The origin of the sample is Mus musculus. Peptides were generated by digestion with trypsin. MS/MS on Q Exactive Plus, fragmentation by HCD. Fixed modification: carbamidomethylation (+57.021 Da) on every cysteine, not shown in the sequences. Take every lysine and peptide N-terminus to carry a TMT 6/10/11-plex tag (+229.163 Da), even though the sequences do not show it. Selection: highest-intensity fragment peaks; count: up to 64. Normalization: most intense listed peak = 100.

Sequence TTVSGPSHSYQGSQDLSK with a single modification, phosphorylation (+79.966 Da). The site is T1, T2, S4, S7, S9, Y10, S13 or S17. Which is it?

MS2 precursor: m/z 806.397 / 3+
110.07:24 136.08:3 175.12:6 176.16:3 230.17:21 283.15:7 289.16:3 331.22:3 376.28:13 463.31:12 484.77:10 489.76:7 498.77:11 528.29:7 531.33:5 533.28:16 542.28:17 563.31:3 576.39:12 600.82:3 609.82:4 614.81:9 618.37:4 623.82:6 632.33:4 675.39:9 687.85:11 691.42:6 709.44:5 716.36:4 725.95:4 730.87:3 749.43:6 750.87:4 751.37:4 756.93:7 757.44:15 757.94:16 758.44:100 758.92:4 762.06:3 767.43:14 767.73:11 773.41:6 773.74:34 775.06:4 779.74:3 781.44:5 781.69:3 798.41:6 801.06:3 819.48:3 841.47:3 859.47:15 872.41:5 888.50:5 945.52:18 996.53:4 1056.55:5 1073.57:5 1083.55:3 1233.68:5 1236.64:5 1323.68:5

The observation of b10++ at 623.82, b11++ at 687.85 and b12++ at 716.36 is consistent with S13 and inconsistent with Y10. Ion evidence (b9++ at 542.28, b10++ at 623.82 and b11++ at 687.85) fits S13, not S9. y2 at 463.31, y3 at 576.39 and y4 at 691.42 can be matched with the modification on S13, but not with it on S17. The modification is placed on S13, which gives TTVSGPSHSYQGS(ph)QDLSK.

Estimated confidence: very high
Assigned peaks:
| m/z | ion |
|---|---|
| 110.07 | immonium H |
| 136.08 | immonium Y |
| 230.17 | cleaved tag |
| 331.22 | b1 |
| 376.28 | y1 |
| 463.31 | y2 |
| 489.76 | b8-H2O++ |
| 498.77 | b8++ |
| 531.33 | b3 |
| 533.28 | b9-H2O++ |
| 542.28 | b9++ |
| 576.39 | y3 |
| 614.81 | b10-H2O++ |
| 618.37 | b4 |
| 623.82 | b10++ |
| 675.39 | b5 |
| 687.85 | b11++ |
| 691.42 | y4 |
| 716.36 | b12++ |
| 730.87 | y11-H3PO4++ |
| 750.87 | b13-H3PO4++ |
| 751.37 | b13-H3PO4++ M+1 |
| 773.74 | precursor-H3PO4+++ |
| 819.48 | y5 |
| 841.47 | b7-H2O |
| 859.47 | b7 |
| 872.41 | b15-H3PO4++ |
| 888.50 | y6-H3PO4 |
| 945.52 | y7-H3PO4 |
| 996.53 | b8 |
| 1073.57 | y8-H3PO4 |
| 1236.64 | y9-H3PO4 |
| 1323.68 | y10-H3PO4 |